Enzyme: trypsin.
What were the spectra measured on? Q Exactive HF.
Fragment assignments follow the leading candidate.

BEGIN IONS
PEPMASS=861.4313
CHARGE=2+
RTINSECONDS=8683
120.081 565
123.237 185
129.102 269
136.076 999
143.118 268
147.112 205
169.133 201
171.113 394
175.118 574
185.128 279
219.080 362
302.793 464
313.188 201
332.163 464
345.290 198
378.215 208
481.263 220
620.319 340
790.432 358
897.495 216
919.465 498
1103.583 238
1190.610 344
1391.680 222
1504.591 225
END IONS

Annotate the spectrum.
175.118 y(1) +R
620.319 y(5)
919.465 y(8) +EAV
1103.583 y(10) +AI
1190.610 y(11) +S
185.128 b(2) +AL
332.163 b(3) +M(ox)

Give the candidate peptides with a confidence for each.
ALM(ox)AESAIEAVSQVMR
Assignment confidence: 0.99

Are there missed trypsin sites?
None were missed.